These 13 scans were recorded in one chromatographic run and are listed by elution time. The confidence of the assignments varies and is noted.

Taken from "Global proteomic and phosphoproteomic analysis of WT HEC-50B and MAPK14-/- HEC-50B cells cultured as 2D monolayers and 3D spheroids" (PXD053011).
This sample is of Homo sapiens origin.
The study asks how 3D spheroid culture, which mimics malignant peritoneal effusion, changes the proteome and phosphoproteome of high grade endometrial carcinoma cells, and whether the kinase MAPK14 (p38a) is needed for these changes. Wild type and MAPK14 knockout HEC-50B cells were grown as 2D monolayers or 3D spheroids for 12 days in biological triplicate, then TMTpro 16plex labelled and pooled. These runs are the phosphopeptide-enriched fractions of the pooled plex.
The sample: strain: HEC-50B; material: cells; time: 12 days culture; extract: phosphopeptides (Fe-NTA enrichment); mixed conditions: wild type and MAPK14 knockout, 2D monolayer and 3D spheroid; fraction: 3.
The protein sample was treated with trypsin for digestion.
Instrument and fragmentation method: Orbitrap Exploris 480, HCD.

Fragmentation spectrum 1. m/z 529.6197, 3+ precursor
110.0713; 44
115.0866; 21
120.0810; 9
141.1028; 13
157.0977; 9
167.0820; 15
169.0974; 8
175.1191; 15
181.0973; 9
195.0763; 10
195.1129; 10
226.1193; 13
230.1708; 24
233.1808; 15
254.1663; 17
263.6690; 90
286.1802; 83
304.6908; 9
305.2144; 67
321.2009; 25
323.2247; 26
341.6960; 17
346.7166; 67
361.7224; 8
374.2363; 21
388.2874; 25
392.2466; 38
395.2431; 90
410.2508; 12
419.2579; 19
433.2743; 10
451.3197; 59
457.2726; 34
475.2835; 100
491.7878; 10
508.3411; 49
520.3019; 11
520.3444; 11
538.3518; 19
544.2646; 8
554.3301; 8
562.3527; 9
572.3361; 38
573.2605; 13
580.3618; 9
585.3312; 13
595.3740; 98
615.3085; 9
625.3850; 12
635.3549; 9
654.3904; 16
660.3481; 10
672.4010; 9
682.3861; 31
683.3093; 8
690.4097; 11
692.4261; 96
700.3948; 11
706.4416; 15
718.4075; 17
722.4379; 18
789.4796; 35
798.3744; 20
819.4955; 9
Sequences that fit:
#1 (tmtpro)-ST(ph)PQPPSGK(tmtpro) [highly likely, 95%]
Molecular formula: C54[13C]14H114N13[15N]4O23P
Peak annotations:
451.3197  y1
508.3411  y2
595.3740  y3
692.4261  y4
346.7166  y4++
789.4796  y5
395.2431  y5++
392.2466  b1
573.2605  b2
798.3744  b4
475.2835  b2-H3PO4
572.3361  b3-H3PO4
700.3948  b4-H3PO4
195.1129  PP internal
226.1193  PQ internal
305.2144  cleaved tag

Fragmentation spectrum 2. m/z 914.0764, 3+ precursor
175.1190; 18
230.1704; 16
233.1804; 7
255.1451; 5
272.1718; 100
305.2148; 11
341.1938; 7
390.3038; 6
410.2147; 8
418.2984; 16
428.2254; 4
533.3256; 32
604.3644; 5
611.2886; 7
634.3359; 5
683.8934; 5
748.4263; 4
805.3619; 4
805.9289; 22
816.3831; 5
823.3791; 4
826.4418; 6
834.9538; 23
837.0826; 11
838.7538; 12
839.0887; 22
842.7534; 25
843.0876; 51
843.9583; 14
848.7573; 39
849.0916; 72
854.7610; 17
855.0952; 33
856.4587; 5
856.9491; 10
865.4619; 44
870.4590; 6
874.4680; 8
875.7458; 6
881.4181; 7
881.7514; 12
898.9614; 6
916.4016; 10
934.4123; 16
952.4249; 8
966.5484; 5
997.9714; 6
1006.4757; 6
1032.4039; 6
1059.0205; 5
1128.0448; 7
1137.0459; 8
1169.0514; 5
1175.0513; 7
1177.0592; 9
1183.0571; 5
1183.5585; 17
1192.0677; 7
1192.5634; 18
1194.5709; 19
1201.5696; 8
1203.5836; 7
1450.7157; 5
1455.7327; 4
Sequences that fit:
#1 (tmtpro)-IDASK(tmtpro)NEEDEGHS(ph)NSS(ph)PR [highly likely, 95%]
Molecular formula: C93[13C]14H174N28[15N]4O47P2
Peak annotations:
175.1190  y1
272.1718  y2
418.2984  b1
533.3256  b2
604.3644  b3
683.8934  b7++
805.9289  b9++
870.4590  b10++
898.9614  b11++
255.1451  y2-NH3
341.1938  y3-H3PO4
428.2254  y4-H3PO4
1059.0205  b14-H3PO4++
390.3038  a1
881.4181  prec-H3PO4+++
305.2148  cleaved tag
881.7514  prec-H3PO4+++ M+1

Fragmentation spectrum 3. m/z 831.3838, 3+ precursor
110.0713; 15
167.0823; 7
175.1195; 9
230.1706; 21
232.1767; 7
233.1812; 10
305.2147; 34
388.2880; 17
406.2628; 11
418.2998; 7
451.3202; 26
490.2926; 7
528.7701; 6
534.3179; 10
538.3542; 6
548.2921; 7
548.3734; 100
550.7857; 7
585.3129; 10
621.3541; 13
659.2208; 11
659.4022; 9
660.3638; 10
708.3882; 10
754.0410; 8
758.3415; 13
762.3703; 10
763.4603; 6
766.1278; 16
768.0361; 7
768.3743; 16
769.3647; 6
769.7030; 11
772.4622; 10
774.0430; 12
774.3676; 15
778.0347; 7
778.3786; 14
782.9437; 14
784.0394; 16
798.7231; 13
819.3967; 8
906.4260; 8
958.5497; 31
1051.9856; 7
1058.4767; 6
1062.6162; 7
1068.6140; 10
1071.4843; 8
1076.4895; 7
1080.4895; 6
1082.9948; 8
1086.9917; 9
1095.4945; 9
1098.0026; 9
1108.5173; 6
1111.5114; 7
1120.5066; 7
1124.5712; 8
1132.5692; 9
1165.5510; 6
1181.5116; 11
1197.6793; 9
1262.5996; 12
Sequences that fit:
#1 (tmtpro)-S(ph)TGQLNMNPGTTSGNTATAER [about even, 60%]
#2 (tmtpro)-ST(ph)GQLNMNPGTTSGNTATAER [less likely, 30%]
The peaks do not settle the modification site.
Peak annotations for the leading candidate:
175.1195  y1
762.3703  y7
819.3967  y8
906.4260  y9
1108.5173  y11
1165.5510  y12
1262.5996  y13
758.3415  b4
660.3638  b4-H3PO4
1132.5692  b8-H3PO4
798.7231  prec-H3PO4+++
305.2147  cleaved tag

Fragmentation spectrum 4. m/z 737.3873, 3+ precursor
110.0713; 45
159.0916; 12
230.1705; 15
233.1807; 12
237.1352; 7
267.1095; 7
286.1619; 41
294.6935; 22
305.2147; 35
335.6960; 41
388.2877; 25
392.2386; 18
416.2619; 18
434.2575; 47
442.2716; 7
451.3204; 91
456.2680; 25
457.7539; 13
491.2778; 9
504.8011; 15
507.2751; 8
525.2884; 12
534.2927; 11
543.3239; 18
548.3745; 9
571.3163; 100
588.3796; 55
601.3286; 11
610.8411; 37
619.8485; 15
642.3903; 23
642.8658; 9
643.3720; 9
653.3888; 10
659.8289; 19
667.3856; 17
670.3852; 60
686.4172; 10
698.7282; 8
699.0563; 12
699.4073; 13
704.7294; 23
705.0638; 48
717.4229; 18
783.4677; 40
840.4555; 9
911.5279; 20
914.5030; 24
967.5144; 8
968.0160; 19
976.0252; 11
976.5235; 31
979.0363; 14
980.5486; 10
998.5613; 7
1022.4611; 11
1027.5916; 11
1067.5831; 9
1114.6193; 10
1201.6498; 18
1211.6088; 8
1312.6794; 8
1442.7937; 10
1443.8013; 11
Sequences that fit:
#1 (tmtpro)-EHVLQSSLS(ph)QEHK(tmtpro) [highly likely, 95%]
Molecular formula: C80[13C]14H155N22[15N]4O32P
Peak annotations:
451.3204  y1
588.3796  y2
294.6935  y2++
717.4229  y3
434.2575  b1
571.3163  b2
286.1619  b2++
670.3852  b3
335.6960  b3++
783.4677  b4
392.2386  b4++
911.5279  b5
456.2680  b5++
998.5613  b6
699.4073  y3-H2O
914.5030  y5-H3PO4
457.7539  y5-H3PO4++
1027.5916  y6-H3PO4
1114.6193  y7-H3PO4
1201.6498  y8-H3PO4
601.3286  y8-H3PO4++
1442.7937  y10-H3PO4
980.5486  b6-H2O
1067.5831  b7-H2O
534.2927  b7-H2O++
543.3239  a2
642.3903  a3
704.7294  prec-H3PO4+++
237.1352  HV internal
267.1095  EH internal
110.0713  immonium H
305.2147  cleaved tag
705.0638  prec-H3PO4+++ M+1
1443.8013  y10-H3PO4 M+1

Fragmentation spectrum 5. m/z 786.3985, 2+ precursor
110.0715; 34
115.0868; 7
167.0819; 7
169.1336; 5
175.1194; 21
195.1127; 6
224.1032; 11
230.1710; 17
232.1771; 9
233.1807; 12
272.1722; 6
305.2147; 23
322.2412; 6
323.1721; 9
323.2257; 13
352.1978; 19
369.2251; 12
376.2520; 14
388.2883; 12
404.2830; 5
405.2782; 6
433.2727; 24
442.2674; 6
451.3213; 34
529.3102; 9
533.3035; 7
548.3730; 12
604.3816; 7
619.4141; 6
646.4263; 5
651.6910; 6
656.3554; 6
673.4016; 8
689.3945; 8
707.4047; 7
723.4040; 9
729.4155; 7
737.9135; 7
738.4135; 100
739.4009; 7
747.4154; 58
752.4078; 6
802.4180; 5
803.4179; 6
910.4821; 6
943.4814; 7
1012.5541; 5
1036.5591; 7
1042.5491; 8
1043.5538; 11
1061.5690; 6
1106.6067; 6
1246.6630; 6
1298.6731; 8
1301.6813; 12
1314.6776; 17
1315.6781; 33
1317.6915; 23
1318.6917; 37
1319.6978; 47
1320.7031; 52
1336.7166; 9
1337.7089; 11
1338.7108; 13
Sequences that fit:
#1 (tmtpro)-QVAS(ph)FGSAAPPR [highly likely, 85%]
Molecular formula: C60[13C]7H108N17[15N]2O22P
Peak annotations:
175.1194  y1
272.1722  y2
369.2251  y3
802.4180  y8
433.2727  b1
352.1978  y3-NH3
405.2782  a1
305.2147  cleaved tag

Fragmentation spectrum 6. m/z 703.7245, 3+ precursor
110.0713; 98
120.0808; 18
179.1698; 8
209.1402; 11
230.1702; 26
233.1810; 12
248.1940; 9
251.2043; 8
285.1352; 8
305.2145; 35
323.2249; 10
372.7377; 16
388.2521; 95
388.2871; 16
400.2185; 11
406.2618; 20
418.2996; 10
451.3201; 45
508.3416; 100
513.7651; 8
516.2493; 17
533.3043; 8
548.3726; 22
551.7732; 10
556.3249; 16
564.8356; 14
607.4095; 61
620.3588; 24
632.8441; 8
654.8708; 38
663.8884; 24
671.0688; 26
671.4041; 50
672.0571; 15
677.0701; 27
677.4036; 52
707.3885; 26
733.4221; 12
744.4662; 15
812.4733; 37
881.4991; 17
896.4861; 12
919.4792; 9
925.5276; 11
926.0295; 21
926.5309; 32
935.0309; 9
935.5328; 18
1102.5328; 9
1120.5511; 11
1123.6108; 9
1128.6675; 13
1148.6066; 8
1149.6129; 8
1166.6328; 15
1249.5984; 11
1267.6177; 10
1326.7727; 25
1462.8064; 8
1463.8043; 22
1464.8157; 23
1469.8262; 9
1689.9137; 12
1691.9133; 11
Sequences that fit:
#1 (tmtpro)-T(ph)PSLPTPPTREPK(tmtpro) [more likely than not, 70%]
#2 (tmtpro)-TPS(ph)LPTPPTREPK(tmtpro) [less likely, 25%]
The peaks do not settle the modification site.
Peak annotations for the leading candidate:
451.3201  y1
548.3726  y2
1128.6675  y7
564.8356  y7++
1326.7727  y9
663.8884  y9++
812.4733  y12++
556.3249  y7-NH3++
1463.8043  b11-H3PO4
671.0688  prec-H3PO4+++
305.2145  cleaved tag
671.4041  prec-H3PO4+++ M+1
1464.8157  b11-H3PO4 M+1

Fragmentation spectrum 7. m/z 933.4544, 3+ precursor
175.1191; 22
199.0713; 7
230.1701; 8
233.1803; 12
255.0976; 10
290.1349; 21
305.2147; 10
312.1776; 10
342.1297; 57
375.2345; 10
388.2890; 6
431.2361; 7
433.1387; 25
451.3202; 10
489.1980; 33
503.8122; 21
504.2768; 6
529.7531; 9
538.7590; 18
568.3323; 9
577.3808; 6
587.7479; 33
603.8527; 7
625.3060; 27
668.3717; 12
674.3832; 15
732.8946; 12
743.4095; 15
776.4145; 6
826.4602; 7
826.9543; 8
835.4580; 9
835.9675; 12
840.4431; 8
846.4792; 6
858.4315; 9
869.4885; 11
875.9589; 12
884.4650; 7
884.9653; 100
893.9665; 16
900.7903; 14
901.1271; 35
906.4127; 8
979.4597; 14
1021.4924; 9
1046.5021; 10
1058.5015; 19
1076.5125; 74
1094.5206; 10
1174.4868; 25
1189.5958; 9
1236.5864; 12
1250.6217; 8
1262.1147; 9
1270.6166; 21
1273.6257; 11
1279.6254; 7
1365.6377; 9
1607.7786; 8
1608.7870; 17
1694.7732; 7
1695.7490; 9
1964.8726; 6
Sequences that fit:
#1 (tmtpro)-K(tmtpro)GPDEAEESQYDS(ph)GIESLR [almost certain, 99%]
Molecular formula: C103[13C]14H187N26[15N]4O46P
Peak annotations:
175.1191  y1
375.2345  y3
504.2768  y4
674.3832  y6
503.8122  b4++
568.3323  b5++
603.8527  b6++
668.3717  b7++
732.8946  b8++
776.4145  b9++
840.4431  b10++
743.4095  y7-H3PO4
858.4315  y8-H3PO4
1021.4924  y9-H3PO4
1236.5864  y11-H3PO4
1365.6377  y12-H3PO4
900.7903  prec-H3PO4+++
342.1297  PDE internal
305.2147  cleaved tag
901.1271  prec-H3PO4+++ M+1

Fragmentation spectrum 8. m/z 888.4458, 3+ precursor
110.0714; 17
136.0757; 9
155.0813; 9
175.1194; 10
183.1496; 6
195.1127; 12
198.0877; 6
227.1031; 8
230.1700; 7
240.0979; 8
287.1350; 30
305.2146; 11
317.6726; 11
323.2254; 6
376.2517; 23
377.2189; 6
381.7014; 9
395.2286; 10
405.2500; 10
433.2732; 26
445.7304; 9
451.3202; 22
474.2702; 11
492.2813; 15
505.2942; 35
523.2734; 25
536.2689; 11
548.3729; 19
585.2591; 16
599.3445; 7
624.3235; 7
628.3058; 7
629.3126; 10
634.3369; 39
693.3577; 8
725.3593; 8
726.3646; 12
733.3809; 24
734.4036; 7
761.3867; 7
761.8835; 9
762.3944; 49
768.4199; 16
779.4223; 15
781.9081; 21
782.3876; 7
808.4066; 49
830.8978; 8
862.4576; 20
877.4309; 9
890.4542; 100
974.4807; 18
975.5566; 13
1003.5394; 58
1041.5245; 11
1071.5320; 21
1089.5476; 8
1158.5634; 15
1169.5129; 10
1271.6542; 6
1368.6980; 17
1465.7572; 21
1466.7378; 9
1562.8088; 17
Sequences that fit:
#1 (tmtpro)-AEEQQLPPPLSPPS(ph)PSTPNHR [almost certain, 99%]
Molecular formula: C107[13C]7H181N30[15N]2O39P
Peak annotations:
175.1194  y1
523.2734  y4
624.3235  y5
808.4066  y7
1169.5129  y10
585.2591  y10++
830.8978  y15++
376.2517  b1
505.2942  b2
634.3369  b3
762.3944  b4
890.4542  b5
1003.5394  b6
877.4309  y8-H3PO4
974.4807  y9-H3PO4
1071.5320  y10-H3PO4
536.2689  y10-H3PO4++
1158.5634  y11-H3PO4
1271.6542  y12-H3PO4
1368.6980  y13-H3PO4
1465.7572  y14-H3PO4
733.3809  y14-H3PO4++
1562.8088  y15-H3PO4
781.9081  y15-H3PO4++
734.4036  a4
862.4576  a5
195.1127  PP internal
395.2286  PPLS internal
405.2500  LPPP internal
492.2813  PPPLS internal
110.0714  immonium H
305.2146  cleaved tag

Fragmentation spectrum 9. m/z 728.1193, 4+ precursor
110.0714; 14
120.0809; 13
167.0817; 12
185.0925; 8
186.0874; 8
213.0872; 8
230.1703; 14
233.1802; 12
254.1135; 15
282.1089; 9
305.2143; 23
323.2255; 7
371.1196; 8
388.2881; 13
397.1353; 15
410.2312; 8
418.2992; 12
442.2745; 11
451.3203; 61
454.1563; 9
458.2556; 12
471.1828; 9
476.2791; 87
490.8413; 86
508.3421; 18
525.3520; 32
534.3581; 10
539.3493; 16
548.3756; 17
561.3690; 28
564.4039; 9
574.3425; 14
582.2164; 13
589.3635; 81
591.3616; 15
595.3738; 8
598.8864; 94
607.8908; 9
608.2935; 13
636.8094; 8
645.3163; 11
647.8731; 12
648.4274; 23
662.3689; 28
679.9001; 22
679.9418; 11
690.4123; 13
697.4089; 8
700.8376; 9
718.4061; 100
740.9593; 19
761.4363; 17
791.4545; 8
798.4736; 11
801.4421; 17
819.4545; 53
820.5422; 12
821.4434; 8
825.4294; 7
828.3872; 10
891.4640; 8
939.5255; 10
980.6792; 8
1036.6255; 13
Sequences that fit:
#1 (tmtpro)-GNIETTS(ph)EDGQVFS(ph)PK(tmtpro)K(tmtpro) [highly likely, 90%]
#2 (tmtpro)-GNIETT(ph)SEDGQVFS(ph)PK(tmtpro)K(tmtpro) [less likely, 10%]
The peaks do not settle the modification site.
Molecular formula: C102[13C]21H202N24[15N]6O45P2
Peak annotations for the leading candidate:
451.3203  y1
980.6792  y3
490.8413  y3++
574.3425  y4++
647.8731  y5++
697.4089  y6++
761.4363  y7++
476.2791  b2
589.3635  b3
718.4061  b4
819.4545  b5
525.3520  y4-H3PO4++
598.8864  y5-H3PO4++
740.9593  y8-H3PO4++
798.4736  y9-H3PO4++
801.4421  b5-H2O
561.3690  a3
690.4123  a4
791.4545  a5
186.0874  GQ internal
120.0809  immonium F
305.2143  cleaved tag

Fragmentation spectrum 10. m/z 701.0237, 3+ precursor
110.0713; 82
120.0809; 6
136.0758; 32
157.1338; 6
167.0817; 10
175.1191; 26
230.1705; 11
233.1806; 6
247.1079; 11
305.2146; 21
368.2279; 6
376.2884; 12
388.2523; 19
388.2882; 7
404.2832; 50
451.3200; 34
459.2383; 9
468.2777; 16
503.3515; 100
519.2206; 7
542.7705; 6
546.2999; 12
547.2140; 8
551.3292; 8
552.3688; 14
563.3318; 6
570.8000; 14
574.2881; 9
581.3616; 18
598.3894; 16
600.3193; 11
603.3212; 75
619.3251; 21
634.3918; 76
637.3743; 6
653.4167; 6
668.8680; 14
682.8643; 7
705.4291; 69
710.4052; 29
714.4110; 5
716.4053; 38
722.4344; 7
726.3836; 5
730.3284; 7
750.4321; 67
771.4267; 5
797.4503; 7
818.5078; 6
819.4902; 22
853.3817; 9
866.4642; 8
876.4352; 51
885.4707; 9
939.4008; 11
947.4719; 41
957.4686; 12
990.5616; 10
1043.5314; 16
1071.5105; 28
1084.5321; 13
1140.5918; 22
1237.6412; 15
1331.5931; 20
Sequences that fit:
#1 (tmtpro)-YLESC(cam)NLPS(ph)TTK(tmtpro) [almost certain, 98%]
Molecular formula: C76[13C]14H148N17[15N]4O31PS
Peak annotations:
451.3200  y1
552.3688  y2
653.4167  y3
459.2383  y5++
468.2777  b1
581.3616  b2
710.4052  b3
957.4686  b5
1071.5105  b6
722.4344  y4-H3PO4
819.4902  y5-H3PO4
136.0758  immonium Y
305.2146  cleaved tag

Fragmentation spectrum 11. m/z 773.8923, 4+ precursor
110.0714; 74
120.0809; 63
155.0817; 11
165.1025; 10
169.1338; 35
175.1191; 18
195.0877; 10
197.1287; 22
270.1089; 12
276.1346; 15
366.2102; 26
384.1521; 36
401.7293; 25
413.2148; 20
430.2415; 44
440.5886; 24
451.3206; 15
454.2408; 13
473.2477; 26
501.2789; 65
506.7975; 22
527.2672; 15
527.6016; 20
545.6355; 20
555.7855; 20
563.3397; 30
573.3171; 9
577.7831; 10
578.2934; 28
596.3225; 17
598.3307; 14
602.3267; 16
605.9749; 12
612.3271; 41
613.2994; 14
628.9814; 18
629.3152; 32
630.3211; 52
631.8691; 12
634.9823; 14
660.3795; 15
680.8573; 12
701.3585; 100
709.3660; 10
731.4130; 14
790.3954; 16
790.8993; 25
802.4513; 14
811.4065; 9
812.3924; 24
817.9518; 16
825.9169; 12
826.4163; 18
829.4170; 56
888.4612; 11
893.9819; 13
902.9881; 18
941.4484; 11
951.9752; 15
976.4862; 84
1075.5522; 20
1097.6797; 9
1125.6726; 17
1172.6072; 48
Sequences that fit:
#1 (tmtpro)-RSNS(ph)APLIHGLSDTSPVFQAEAPSAR [more likely than not, 80%]
#2 (tmtpro)-RS(ph)NSAPLIHGLSDTSPVFQAEAPSAR [less likely, 20%]
The peaks do not settle the modification site.
Peak annotations for the leading candidate:
175.1191  y1
430.2415  y4
501.2789  y5
630.3211  y6
701.3585  y7
829.4170  y8
976.4862  y9
1075.5522  y10
1172.6072  y11
555.7855  b7++
612.3271  b8++
680.8573  b9++
454.2408  b9+++
709.3660  b10++
473.2477  b10+++
578.2934  b13+++
413.2148  y4-NH3
613.2994  y6-NH3
811.4065  y8-H2O
812.3924  y8-NH3
731.4130  b4-H3PO4
366.2102  b4-H3PO4++
802.4513  b5-H3PO4
401.7293  b5-H3PO4++
506.7975  b7-H3PO4++
1125.6726  b8-H3PO4
563.3397  b8-H3PO4++
631.8691  b9-H3PO4++
660.3795  b10-H3PO4++
817.9518  b13-H3PO4++
951.9752  b15-H2O++
169.1338  PV-CO internal
195.0877  HG internal
197.1287  PV internal
276.1346  FQ internal
110.0714  immonium H
120.0809  immonium F

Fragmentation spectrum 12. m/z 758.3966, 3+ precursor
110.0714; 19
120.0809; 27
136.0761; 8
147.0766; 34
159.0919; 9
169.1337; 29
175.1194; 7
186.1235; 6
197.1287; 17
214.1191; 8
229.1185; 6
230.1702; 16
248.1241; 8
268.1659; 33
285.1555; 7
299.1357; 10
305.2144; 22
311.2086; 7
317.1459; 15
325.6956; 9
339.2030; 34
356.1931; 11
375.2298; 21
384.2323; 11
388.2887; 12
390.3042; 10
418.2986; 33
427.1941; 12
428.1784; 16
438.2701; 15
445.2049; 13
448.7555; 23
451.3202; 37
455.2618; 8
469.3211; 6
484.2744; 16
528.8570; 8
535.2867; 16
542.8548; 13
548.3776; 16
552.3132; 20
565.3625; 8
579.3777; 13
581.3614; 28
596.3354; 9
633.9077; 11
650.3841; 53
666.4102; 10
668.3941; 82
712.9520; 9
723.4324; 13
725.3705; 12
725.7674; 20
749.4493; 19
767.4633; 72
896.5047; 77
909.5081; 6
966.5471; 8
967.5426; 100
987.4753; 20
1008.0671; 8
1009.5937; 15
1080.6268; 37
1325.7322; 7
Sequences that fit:
#1 (tmtpro)-IYSVEALPVAAVNVQS(ph)TQ [highly likely, 95%]
Molecular formula: C92[13C]7H163N22[15N]2O34P
Peak annotations:
147.0766  y1
248.1241  y2
418.2986  b1
581.3614  b2
668.3941  b3
767.4633  b4
896.5047  b5
967.5426  b6
1080.6268  b7
317.1459  y3-H3PO4
445.2049  y4-H3PO4
650.3841  b3-H2O
749.4493  b4-H2O
390.3042  a1
169.1337  PV-CO internal
186.1235  VN-CO internal
197.1287  PV internal
214.1191  VN internal
229.1185  VE internal
268.1659  PVA internal
285.1555  AVN internal
339.2030  PVAA internal
356.1931  AAVN internal
438.2701  PVAAV internal
552.3132  PVAAVN internal
136.0761  immonium Y
305.2144  cleaved tag

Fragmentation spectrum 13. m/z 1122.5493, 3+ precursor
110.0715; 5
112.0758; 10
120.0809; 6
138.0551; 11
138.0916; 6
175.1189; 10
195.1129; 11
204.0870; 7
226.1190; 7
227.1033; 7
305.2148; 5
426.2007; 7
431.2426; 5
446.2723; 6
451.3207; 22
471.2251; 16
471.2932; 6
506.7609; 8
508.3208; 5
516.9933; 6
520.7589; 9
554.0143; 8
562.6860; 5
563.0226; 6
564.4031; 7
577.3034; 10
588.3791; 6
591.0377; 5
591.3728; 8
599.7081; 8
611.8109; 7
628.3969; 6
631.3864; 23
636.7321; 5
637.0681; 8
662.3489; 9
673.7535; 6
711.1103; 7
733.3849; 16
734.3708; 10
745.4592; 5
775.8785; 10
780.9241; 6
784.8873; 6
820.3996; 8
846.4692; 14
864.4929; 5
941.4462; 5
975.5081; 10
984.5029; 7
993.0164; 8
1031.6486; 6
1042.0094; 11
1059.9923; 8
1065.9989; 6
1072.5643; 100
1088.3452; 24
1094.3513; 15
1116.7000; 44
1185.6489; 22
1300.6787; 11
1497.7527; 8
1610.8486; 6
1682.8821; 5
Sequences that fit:
#1 (tmtpro)-TRS(ph)PDVIS(ph)SASTALSQDIPEIASEALSR [more likely than not, 75%]
#2 (tmtpro)-T(ph)RSPDVIS(ph)SASTALSQDIPEIASEALSR [less likely, 10%]
#3 (tmtpro)-TRS(ph)PDVISS(ph)ASTALSQDIPEIASEALSR [less likely, 5%]
The peaks do not settle the modification site.
Peak annotations for the leading candidate:
175.1189  y1
446.2723  y4
662.3489  y6
733.3849  y7
846.4692  y8
975.5081  y9
1072.5643  y10
1185.6489  y11
1300.6787  y12
941.4462  b5
471.2251  b5++
520.7589  b6++
577.3034  b7++
1497.7527  y14-H2O
1610.8486  y15-H2O
631.3864  b3-H3PO4
611.8109  b8-H3PO4++
784.8873  b12-H3PO4++
820.3996  b13-H3PO4++
1042.0094  b17-H3PO4++
227.1033  PE internal
305.2148  cleaved tag